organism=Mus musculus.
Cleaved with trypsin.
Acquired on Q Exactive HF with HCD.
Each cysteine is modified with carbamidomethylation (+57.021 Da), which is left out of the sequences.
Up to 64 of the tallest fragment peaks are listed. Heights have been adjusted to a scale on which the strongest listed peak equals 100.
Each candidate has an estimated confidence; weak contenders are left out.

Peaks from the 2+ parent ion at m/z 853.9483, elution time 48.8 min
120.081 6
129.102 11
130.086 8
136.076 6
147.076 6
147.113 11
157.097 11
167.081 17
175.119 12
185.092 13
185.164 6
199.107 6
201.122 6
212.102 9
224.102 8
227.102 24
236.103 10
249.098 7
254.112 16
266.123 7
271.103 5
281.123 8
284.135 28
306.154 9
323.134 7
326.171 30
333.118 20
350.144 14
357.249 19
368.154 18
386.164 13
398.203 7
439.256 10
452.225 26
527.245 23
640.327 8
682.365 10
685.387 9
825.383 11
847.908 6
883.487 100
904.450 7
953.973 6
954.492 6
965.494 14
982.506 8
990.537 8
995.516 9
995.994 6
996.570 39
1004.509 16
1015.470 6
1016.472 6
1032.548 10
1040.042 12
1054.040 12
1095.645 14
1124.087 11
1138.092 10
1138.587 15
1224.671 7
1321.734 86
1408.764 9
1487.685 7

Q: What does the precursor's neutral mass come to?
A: The calculation (m/z − 1.00728) × 2 returns 1705.882 Da.

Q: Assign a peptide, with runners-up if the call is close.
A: GGPSSPEVLPTAQEPLK
Conf.: 0.99

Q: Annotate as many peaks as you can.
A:
* 129.102 = y1-H2O
* 130.086 = y1-NH3
* 147.113 = y1
* 157.097 = internal PS-CO
* 167.081 = internal PS-H2O
* 185.092 = internal PS
* 199.107 = internal PT
* 212.102 = b3
* 227.102 = internal PE
* 281.123 = b4-H2O
* 326.171 = internal PEV
* 357.249 = y3
* 368.154 = b5-H2O
* 386.164 = b5
* 398.203 = internal PTAQ
* 439.256 = internal PEVL
* 527.245 = internal PTAQE
* 685.387 = y6
* 883.487 = y8
* 996.570 = y9
* 1004.509 = b11-H2O
* 1095.645 = y10
* 1224.671 = y11
* 1321.734 = y12
* 1408.764 = y13

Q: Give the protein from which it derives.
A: MORN repeat containing 1 (Morn1, A2RTS7), residues 396 to 412.

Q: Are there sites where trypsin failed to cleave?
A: Zero missed sites.